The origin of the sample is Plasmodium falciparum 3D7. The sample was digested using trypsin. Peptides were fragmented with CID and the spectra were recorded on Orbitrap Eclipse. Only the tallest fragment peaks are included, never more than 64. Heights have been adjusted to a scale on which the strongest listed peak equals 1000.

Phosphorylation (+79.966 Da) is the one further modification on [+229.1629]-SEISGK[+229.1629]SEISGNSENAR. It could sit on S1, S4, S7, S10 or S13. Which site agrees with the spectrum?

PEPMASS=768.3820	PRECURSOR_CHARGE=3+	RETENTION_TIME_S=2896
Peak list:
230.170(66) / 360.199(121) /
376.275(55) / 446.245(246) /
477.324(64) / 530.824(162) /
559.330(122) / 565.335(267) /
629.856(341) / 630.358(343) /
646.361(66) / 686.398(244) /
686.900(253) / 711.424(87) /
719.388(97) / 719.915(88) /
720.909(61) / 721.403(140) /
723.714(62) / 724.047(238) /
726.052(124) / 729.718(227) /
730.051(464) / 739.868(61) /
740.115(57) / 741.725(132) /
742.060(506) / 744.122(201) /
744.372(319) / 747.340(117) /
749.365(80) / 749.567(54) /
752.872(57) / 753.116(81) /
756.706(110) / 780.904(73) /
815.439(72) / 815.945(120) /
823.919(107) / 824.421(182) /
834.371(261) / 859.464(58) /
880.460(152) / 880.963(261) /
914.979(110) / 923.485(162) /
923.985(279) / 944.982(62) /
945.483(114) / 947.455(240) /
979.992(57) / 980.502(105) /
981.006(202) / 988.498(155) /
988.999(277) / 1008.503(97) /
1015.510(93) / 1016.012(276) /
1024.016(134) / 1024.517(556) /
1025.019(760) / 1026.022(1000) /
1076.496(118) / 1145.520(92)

The modification is assigned to S7: [+229.1629]-SEISGK[+229.1629]S[+79.9663]EISGNSENAR. The signal assigned to b6 2+ at 530.824 and b4 at 646.361 is compatible with S7 and not with S4. The observation of y8 at 834.371, y9 at 947.455 and y10 at 1076.496 is consistent with S7 and inconsistent with S10. A fit to b2 at 446.245, b6 2+ at 530.824 and b3 at 559.330 is obtained with S7 and not with S1.

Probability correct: 99%
Labelled peaks:
360.20 y3 +NAR
747.34 y7
834.37 y8 +S
947.46 y9 +I
1076.50 y10 +E
446.25 b2 +[+229.1629]-SE
559.33 b3 +I
646.36 b4 +S
530.82 b6 2+ +GK[+229.1629]
1145.52 y11-H3PO4
823.92 y14-H3PO4 2+
880.46 y15-H3PO4 2+
944.98 y16-H3PO4 2+
565.34 b7-H3PO4 2+
629.86 b8-H3PO4 2+
686.40 b9-H3PO4 2+
815.44 b12-H3PO4 2+
923.49 b14-H3PO4 2+
980.50 b15-H3PO4 2+
230.17 cleaved tag
630.36 b8-H3PO4 2+ isotope
686.90 b9-H3PO4 2+ isotope
815.95 b12-H3PO4 2+ isotope
824.42 y14-H3PO4 2+ isotope
880.96 y15-H3PO4 2+ isotope
923.99 b14-H3PO4 2+ isotope
945.48 y16-H3PO4 2+ isotope
981.01 b15-H3PO4 2+ isotope